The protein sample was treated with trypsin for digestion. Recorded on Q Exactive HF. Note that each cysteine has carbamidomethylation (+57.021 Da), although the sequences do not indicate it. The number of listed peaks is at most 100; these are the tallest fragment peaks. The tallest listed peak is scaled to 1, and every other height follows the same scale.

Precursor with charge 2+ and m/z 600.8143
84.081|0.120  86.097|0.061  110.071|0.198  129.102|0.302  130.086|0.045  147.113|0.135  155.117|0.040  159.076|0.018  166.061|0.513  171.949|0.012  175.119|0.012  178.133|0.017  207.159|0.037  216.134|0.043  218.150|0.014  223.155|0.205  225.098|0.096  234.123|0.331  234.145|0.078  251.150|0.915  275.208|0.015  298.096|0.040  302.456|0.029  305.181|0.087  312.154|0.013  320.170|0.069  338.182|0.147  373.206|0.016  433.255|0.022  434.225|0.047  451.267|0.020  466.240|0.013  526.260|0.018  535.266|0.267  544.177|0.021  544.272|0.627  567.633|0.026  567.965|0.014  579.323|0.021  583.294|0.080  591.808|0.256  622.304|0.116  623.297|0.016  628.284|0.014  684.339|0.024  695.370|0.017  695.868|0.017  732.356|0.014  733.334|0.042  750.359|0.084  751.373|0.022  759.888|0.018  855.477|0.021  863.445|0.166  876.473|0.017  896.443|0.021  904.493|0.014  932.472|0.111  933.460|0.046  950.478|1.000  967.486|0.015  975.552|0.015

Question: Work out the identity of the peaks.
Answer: y1 = 147.11 | y2 = 234.15 | y3 = 305.18 | y4 = 434.23 | y5 = 535.27 | y6 = 622.30 | y7 = 750.36 | y8 = 863.45 | y9 = 950.48 | y10^2+ = 544.27 | b2 = 251.15 | b3 = 338.18 | b4 = 451.27 | b5 = 579.32 | b8 = 896.44 | b9 = 967.49 | y1-H2O = 129.10 | y1-NH3 = 130.09 | y2-H2O = 216.13 | y7-H2O = 732.36 | y7-NH3 = 733.33 | y9-H2O = 932.47 | y9-NH3 = 933.46 | b3-H2O = 320.17 | b4-H2O = 433.26 | a2 = 223.16 | prec-H2O^2+ = 591.81 | internal-AS = 159.08 | internal-HS = 225.10 | internal-HSLQ = 466.24 | imm(K-NH3) = 84.08 | imm(L/I) = 86.10 | imm(H) = 110.07

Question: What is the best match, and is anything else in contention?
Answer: IHSLQSTEASK
Certainty: 0.99

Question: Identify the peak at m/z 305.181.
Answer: The annotation at m/z 305.181 is y3, which stands for the last 3 residues (ASK), charge 1+.

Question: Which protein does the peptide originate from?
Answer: transketolase (100115215, A0A7M7GLR0), residues 19 to 29.

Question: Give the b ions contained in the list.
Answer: b2, b3, b4, b5, b8 and b9.